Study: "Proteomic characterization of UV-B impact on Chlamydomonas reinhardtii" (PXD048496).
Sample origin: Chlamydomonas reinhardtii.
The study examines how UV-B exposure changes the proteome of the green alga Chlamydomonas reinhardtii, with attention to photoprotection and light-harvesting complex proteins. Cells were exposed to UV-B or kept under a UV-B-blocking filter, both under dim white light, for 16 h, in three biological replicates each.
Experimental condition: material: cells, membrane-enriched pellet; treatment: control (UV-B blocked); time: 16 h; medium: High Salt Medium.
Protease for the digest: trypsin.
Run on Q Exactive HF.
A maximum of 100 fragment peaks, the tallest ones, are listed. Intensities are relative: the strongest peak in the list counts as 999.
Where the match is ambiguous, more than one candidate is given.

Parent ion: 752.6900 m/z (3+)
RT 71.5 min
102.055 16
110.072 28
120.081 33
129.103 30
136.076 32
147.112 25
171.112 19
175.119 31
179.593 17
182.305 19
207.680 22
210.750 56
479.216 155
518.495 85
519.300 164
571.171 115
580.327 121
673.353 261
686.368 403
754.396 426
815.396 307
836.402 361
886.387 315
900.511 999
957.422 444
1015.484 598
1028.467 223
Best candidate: AGASDAEAAAAAAAAAAEEPEVWR, 0.90
Modified residues: none
Chemical formula: C95H146N28O36
Precursor mass error: +1.2 ppm
Bonds covered: 7 of 23
Organism: Chlamydomonas reinhardtii
Measured neutral mass: 2255.048 Da
Residues the ladder does not order: A1-A11, A17-E18, P20-W23
Fragment ions:
175.119  y1
686.368  y5
815.396  y6
1015.484  y8
886.387  b11
957.422  b12
1028.467  b13
102.055  immonium E